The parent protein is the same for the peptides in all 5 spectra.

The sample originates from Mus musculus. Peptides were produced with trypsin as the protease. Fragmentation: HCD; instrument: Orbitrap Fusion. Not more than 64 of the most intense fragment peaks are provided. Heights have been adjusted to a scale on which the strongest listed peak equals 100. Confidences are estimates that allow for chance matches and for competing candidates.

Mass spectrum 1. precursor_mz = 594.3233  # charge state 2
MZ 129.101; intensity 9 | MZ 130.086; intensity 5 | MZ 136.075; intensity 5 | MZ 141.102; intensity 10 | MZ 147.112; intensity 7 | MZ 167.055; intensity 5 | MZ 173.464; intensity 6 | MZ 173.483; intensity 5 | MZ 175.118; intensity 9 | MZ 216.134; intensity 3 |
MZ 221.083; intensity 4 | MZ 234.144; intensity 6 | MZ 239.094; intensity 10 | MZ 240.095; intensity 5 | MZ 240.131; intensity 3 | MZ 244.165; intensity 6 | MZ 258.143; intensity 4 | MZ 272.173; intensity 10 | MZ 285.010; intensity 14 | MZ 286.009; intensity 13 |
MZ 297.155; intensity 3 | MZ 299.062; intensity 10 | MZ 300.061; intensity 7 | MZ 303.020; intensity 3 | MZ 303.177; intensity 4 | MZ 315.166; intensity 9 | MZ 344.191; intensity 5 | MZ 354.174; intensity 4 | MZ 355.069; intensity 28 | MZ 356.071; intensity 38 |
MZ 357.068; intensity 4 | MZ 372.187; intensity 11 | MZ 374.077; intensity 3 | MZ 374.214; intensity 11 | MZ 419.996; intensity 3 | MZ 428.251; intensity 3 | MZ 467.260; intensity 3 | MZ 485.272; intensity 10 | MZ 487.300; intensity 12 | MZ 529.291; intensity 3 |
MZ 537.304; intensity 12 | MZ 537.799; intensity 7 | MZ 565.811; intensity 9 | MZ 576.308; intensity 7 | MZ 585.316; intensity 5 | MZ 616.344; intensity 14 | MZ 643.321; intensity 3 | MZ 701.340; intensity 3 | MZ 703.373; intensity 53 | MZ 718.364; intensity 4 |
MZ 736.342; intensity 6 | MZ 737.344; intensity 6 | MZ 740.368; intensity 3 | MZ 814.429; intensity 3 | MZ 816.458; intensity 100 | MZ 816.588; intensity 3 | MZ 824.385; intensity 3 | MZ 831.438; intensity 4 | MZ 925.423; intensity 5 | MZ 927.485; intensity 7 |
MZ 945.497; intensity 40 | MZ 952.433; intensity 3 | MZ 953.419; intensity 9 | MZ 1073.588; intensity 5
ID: K[+114.0429]ELSEIAQR (prob. 0.99)
Ions assigned: 175.118 [y(1)+] | 303.177 [y(2)+] | 344.191 [a(2)+] | 354.174 [b(2)-H2O+] | 372.187 [b(2)+] | 374.214 [y(3)+] | 467.260 [b(3)-H2O+] | 485.272 [b(3)+] | 487.300 [y(4)+] | 585.316 [precursor-H2O++] | 616.344 [y(5)+] | 701.340 [b(5)+] | 703.373 [y(6)+] | 814.429 [b(6)+] | 816.458 [y(7)+] | 927.485 [y(8)-H2O+] | 945.497 [y(8)+]

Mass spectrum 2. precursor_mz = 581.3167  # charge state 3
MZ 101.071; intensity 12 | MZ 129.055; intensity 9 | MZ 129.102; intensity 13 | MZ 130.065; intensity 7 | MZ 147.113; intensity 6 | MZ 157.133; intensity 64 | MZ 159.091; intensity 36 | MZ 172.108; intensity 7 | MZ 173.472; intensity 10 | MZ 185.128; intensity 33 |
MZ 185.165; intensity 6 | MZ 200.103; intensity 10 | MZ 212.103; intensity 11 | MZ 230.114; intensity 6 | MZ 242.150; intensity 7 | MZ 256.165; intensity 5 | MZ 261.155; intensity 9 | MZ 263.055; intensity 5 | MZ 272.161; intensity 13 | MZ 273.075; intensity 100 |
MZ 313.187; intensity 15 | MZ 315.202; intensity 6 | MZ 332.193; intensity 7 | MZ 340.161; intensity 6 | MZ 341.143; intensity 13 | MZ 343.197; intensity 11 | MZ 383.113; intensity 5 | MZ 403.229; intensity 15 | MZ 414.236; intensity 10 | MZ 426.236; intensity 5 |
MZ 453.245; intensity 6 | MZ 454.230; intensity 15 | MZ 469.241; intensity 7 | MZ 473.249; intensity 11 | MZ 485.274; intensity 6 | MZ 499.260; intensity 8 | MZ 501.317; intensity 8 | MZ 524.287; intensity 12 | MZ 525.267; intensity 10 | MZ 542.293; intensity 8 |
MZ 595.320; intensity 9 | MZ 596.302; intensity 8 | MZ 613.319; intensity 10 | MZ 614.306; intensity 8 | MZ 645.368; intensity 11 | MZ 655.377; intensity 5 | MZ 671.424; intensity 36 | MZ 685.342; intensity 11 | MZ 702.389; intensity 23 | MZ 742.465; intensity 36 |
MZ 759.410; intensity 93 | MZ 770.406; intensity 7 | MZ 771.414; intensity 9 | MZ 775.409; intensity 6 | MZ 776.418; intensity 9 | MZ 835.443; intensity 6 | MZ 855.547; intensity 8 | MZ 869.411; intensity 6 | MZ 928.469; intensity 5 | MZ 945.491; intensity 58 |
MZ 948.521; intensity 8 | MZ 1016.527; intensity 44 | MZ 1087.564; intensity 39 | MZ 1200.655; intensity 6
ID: ALQASALAAWGGK[+114.0429]AANK (prob. 0.99)
Ions assigned: 101.071 [Imm-Q] | 129.102 [y(1)-H2O+] | 147.113 [y(1)+] | 157.133 [a(2)+] | 159.091 [Imm-W] | 172.108 [internal QA-CO] | 185.128 [b(2)+] | 200.103 [internal QA] | 212.103 [internal ASA-H2O] | 230.114 [internal ASA] | 242.150 [internal LQ] | 256.165 [internal ALA] | 261.155 [y(2)+] | 272.161 [internal SAL] | 313.187 [b(3)+] | 332.193 [y(3)+] | 343.197 [internal ASAL] | 403.229 [y(4)+] | 453.245 [b(5)-H2O+] | 454.230 [b(5)-NH3+] | 473.249 [y(8)++] | 499.260 [internal K[+114.0429]AAN] | 524.287 [b(6)-H2O+] | 525.267 [b(6)-NH3+] | 542.293 [b(6)+] | 645.368 [y(5)+] | 655.377 [b(7)+] | 702.389 [y(6)+] | 759.410 [y(7)+] | 770.406 [y(15)-H2O++] | 928.469 [y(8)-NH3+] | 945.491 [y(8)+] | 1016.527 [y(9)+] | 1087.564 [y(10)+] | 1200.655 [y(11)+]

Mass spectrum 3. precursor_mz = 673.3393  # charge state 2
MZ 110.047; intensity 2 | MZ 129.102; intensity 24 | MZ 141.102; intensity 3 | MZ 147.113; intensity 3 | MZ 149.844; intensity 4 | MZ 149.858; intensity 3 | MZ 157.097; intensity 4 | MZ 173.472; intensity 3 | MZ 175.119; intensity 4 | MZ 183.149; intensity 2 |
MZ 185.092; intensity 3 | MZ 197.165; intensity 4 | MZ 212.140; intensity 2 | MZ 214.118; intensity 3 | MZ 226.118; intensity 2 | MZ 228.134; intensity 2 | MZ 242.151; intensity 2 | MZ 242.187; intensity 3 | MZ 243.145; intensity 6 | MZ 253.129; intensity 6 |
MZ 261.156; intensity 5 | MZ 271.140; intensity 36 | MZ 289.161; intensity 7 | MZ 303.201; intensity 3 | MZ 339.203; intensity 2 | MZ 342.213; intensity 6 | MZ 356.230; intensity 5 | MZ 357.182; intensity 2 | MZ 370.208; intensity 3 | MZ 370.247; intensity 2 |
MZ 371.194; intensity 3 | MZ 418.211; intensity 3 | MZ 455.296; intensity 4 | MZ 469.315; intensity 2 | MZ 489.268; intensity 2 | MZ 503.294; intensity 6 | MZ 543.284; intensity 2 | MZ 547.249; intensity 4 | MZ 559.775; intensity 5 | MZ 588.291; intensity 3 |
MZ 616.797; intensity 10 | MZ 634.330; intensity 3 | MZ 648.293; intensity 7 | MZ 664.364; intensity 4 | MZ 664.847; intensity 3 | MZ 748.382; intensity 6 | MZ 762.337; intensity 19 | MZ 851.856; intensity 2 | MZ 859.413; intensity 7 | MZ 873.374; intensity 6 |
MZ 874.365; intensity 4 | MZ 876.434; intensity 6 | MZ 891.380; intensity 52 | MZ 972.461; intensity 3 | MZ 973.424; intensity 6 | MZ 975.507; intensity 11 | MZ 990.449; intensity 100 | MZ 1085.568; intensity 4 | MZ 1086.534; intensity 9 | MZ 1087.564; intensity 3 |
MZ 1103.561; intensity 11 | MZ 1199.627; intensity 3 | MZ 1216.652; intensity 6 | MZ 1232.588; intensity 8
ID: IK[+114.0429]VENTEENR (prob. 0.99)
Ions assigned: 175.119 [y(1)+] | 289.161 [y(2)+] | 339.203 [b(2)-NH3+] | 342.213 [internal K[+114.0429]V] | 356.230 [b(2)+] | 455.296 [b(3)+] | 547.249 [y(4)+] | 616.797 [y(9)++] | 648.293 [y(5)+] | 762.337 [y(6)+] | 873.374 [y(7)-H2O+] | 891.380 [y(7)+] | 973.424 [y(8)-NH3+] | 990.449 [y(8)+] | 1232.588 [y(9)+]

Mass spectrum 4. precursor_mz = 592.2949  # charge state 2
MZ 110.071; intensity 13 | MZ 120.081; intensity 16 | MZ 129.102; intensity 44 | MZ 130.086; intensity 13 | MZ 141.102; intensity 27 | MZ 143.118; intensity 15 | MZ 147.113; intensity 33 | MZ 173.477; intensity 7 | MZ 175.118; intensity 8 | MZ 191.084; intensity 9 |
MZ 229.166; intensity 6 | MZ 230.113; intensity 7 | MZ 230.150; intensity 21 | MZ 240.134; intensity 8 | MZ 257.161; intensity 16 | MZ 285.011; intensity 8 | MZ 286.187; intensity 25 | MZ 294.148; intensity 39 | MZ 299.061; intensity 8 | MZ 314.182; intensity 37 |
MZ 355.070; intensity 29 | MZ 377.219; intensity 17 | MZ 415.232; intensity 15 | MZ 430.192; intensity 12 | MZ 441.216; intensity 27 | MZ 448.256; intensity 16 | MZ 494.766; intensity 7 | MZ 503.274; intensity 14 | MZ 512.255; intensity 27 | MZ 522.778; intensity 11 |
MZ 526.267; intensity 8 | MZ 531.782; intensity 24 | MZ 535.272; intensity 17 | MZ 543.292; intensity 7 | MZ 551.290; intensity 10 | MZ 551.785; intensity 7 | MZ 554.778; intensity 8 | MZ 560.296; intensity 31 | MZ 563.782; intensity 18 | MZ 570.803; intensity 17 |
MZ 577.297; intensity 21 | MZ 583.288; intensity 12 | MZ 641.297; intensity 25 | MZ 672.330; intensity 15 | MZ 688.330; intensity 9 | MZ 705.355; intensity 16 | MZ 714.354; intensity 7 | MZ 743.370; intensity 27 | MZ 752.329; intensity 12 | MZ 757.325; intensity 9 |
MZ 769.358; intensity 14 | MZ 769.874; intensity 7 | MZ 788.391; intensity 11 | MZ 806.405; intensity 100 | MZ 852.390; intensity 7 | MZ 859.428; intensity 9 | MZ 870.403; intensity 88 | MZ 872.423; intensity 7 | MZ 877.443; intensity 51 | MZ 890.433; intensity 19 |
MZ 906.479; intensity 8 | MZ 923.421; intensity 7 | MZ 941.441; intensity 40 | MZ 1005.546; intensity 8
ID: K[+114.0429]ATQEAFM[+15.9949]K (prob. 0.99)
Ions assigned: 120.081 [Imm-F] | 129.102 [y(1)-H2O+] | 130.086 [y(1)-NH3+] | 147.113 [y(1)+] | 230.113 [internal TQ] | 230.150 [y(2)-CH4SO+] | 286.187 [a(2)+] | 294.148 [y(2)+] | 314.182 [b(2)+] | 377.219 [y(3)-CH4SO+] | 415.232 [b(3)+] | 430.192 [internal ATQE] | 441.216 [y(3)+] | 448.256 [y(4)-CH4SO+] | 512.255 [y(4)+] | 526.267 [b(4)-NH3+] | 543.292 [b(4)+] | 560.296 [precursor-CH4SO++] | 577.297 [y(5)-CH4SO+] | 583.288 [precursor-H2O++] | 641.297 [y(5)+] | 672.330 [b(5)+] | 705.355 [y(6)-CH4SO+] | 743.370 [b(6)+] | 752.329 [y(6)-NH3+] | 769.358 [y(6)+] | 806.405 [y(7)-CH4SO+] | 852.390 [y(7)-H2O+] | 870.403 [y(7)+] | 872.423 [b(7)-H2O+] | 877.443 [y(8)-CH4SO+] | 890.433 [b(7)+] | 923.421 [y(8)-H2O+] | 941.441 [y(8)+]

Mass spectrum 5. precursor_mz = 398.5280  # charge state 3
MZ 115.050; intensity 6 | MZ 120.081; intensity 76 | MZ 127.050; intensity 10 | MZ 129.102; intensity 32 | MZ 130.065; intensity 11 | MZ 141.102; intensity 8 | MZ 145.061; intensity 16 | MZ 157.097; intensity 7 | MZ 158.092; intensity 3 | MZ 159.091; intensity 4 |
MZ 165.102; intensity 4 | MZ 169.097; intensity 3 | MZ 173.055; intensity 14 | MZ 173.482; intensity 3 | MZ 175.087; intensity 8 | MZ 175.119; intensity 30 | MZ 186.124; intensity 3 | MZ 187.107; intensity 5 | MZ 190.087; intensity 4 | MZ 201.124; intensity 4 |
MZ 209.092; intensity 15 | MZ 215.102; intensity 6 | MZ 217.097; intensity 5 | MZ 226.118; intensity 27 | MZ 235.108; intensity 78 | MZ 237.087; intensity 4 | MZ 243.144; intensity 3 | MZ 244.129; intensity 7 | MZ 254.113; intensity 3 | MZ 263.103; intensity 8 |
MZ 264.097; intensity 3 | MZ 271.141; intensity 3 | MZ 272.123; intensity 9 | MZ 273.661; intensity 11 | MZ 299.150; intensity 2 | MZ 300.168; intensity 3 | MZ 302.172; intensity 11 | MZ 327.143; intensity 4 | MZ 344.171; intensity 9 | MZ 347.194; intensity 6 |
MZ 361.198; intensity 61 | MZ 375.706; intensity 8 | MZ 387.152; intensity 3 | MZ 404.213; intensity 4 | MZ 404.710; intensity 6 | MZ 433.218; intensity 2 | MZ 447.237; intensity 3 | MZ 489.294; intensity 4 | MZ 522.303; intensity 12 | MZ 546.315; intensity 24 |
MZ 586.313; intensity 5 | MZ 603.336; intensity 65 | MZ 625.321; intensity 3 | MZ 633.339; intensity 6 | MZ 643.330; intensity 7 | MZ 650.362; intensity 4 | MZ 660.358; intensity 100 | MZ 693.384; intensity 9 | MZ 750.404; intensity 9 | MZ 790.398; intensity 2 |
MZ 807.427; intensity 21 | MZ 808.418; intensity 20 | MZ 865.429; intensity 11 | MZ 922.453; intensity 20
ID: DGVDFGK[+114.0429]WR (prob. 0.99)
Ions assigned: 120.081 [Imm-F] | 129.102 [internal GV-CO] | 145.061 [a(2)+] | 157.097 [internal GV] | 158.092 [y(1)-NH3+] | 159.091 [Imm-W] | 173.055 [b(2)+] | 175.119 [y(1)+] | 187.107 [internal VD-CO] | 215.102 [internal VD] | 235.108 [internal DF-CO] | 244.129 [a(3)+] | 254.113 [b(3)-H2O+] | 263.103 [internal DF] | 272.123 [b(3)+] | 300.168 [internal GK[+114.0429]] | 302.172 [y(3)++] | 344.171 [y(2)-NH3+] | 361.198 [y(2)+] | 387.152 [b(4)+] | 404.213 [y(5)++] | 447.237 [internal FGK[+114.0429]] | 586.313 [y(3)-NH3+] | 603.336 [y(3)+] | 643.330 [y(4)-NH3+] | 660.358 [y(4)+] | 790.398 [y(5)-NH3+] | 807.427 [y(5)+] | 922.453 [y(6)+]

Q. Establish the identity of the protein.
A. Fructose-bisphosphate aldolase B (Aldob, Q91Y97).

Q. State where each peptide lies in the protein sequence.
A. KELSEIAQR (14-22), IKVENTEENR (47-56), DGVDFGKWR (141-149), ALQASALAAWGGKAANK (305-321), KATQEAFMK (322-330).

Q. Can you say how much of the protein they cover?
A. Of 364 residues, they cover 54 (15%).